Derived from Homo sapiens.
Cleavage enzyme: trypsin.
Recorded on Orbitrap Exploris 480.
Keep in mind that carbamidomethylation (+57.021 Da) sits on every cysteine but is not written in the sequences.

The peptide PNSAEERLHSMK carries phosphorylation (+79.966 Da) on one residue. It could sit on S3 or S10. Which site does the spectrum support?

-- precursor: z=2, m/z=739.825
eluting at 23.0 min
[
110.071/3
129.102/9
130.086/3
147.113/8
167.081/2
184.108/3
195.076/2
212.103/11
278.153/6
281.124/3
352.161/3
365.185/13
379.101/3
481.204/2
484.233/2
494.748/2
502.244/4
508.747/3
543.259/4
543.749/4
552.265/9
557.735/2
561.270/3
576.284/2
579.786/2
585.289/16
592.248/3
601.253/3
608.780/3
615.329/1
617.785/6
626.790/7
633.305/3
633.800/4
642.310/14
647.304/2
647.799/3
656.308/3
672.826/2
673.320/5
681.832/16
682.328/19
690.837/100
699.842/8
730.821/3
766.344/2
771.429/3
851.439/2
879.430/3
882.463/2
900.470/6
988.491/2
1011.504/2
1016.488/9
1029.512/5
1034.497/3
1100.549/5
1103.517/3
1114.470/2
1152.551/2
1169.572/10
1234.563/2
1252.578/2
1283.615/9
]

Looking at y3 at 365.185, y7 at 900.470 and y9 at 1100.549, the match is with S3, not with S10. The location is S3: PNS(+79.97)AEERLHSMK.

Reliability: confident, 99%
Ions assigned: 147.11 y1, 278.15 y2, 365.19 y3, 502.24 y4, 615.33 y5, 771.43 y6, 900.47 y7, 1029.51 y8, 1100.55 y9, 212.10 b2, 379.10 b3, 1114.47 b9, 557.74 b9²⁺, 601.25 b10²⁺, 129.10 y1-H2O, 130.09 y1-NH3, 484.23 y4-H2O, 882.46 y7-H2O, 1011.50 y8-H2O, 1169.57 y10-H3PO4, 585.29 y10-H3PO4²⁺, 1283.62 y11-H3PO4, 642.31 y11-H3PO4²⁺, 195.08 b2-NH3, 281.12 b3-H3PO4, 352.16 b4-H3PO4, 481.20 b5-H3PO4, 766.34 b7-H3PO4, 879.43 b8-H3PO4, 1016.49 b9-H3PO4, 508.75 b9-H3PO4²⁺, 1103.52 b10-H3PO4, 552.27 b10-H3PO4²⁺, 592.25 b10-H2O²⁺, 1234.56 b11-H3PO4, 617.79 b11-H3PO4²⁺, 184.11 a2, 690.84 parent-H3PO4²⁺, 730.82 parent-H2O²⁺, 110.07 immonium H